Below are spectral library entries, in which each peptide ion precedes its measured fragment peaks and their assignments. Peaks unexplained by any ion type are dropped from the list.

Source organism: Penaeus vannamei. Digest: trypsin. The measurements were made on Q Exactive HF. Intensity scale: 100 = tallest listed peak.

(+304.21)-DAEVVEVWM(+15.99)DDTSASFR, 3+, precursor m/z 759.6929
(102.0554 | 18) Imm-E
(104.0532 | 6) Imm-M
(158.0931 | 7) y1-17
(159.0916 | 93) Imm-W
(175.1192 | 44) y1
(305.2087 | 23) tag ion
(322.1863 | 11) y2
(409.2191 | 15) y3
(420.2339 | 26) b1
(480.2525 | 15) y4
(491.2715 | 9) b2
(567.2969 | 13) y5
(592.3190 | 7) a3
(620.3134 | 88) b3
(668.3362 | 40) y6
(691.3851 | 9) a4
(719.3826 | 100) b4
(783.3636 | 26) y7
(818.4518 | 43) b5
(898.3904 | 38) y8
(947.4934 | 82) b6
(981.4285 | 31) y9-64
(1045.4185 | 20) y9
(1046.5559 | 21) b7
(1231.5161 | 13) y10
(1266.5636 | 6) y11-64
Estimated probability: 0.99

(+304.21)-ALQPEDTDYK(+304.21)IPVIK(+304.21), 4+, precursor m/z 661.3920
(101.0713 | 21) Imm-Q
(136.0757 | 62) Imm-Y
(342.1290 | 21) PED internal
(376.2430 | 100) b1
(380.7615 | 21) y4^2
(451.3131 | 85) y1
(461.3334 | 8) a2
(489.3275 | 70) b2
(558.2039 | 11) PEDTD internal
(564.3986 | 41) y2
(589.3832 | 19) a3
(617.3862 | 91) b3
(663.4657 | 8) y3
(734.9898 | 8) y7^2
(760.5176 | 83) y4
(812.4432 | 7) TDYK(+304.21) internal
(885.4738 | 27) b10^2
(942.0173 | 7) b11^2
(958.5165 | 6) b6
(1013.5815 | 9) y12^2
(1174.5707 | 7) b8
Estimated probability: 0.99

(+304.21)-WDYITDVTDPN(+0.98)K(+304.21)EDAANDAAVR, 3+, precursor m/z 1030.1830
(136.0756 | 25) Imm-Y
(175.1187 | 100) y1
(416.2600 | 68) y4
(531.2881 | 24) y5
(606.3163 | 64) b2
(732.3831 | 49) y11^2
(769.3777 | 26) b3
(787.4016 | 32) y8
(789.8951 | 28) y12^2
(829.4240 | 14) y13-18^2
(838.4264 | 69) y13^2
(882.4604 | 24) b4
(902.4319 | 18) y9
(1413.6731 | 19) b9
Estimated probability: 0.95

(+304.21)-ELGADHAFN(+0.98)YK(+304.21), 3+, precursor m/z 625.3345
(102.0550 | 2) Imm-E
(110.0713 | 100) Imm-H
(136.0753 | 5) Imm-Y
(181.1085 | 3) HA-28 internal
(209.1030 | 6) HA internal
(305.2090 | 11) tag ion
(324.1286 | 4) ADH internal
(434.2517 | 25) b1
(451.3145 | 27) y1
(455.2376 | 7) b6-18^2
(464.2429 | 63) b6^2
(471.1966 | 2) DHAF internal
(490.7604 | 3) b7-18^2
(499.7616 | 24) b7^2
(519.3459 | 2) a2
(547.3365 | 7) b2
(576.3668 | 4) a3
(604.3594 | 8) b3
(614.3788 | 37) y2
(621.8080 | 2) b9-18^2
(630.8098 | 8) b9^2
(729.4067 | 22) y3
(790.4213 | 71) b5
(876.4726 | 16) y4
(927.4825 | 3) b6
(947.4992 | 7) y5
Estimated probability: 0.98

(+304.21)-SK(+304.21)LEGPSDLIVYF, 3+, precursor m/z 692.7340
(102.0555 | 1) Imm-E
(136.0756 | 73) Imm-Y
(166.0860 | 11) y1
(201.1232 | 1) DL-28 internal
(229.1181 | 1) DL internal
(235.1439 | 9) VY-28 internal
(263.1387 | 5) VY internal
(300.1194 | 2) PSD internal
(329.1491 | 21) y2
(357.1390 | 3) GPSD internal
(392.2417 | 4) b1
(412.7729 | 2) b2^2
(469.3180 | 5) b3^2
(533.8375 | 15) b4^2
(562.3476 | 7) b5^2
(702.9001 | 5) b8-18^2
(711.9040 | 100) b8^2
(759.4453 | 2) b9-18^2
(768.4457 | 60) b9^2
(816.4718 | 1) b10-17^2
(824.9886 | 18) b10^2
(874.5200 | 2) b11^2
(1066.6797 | 2) b4
Estimated probability: 0.99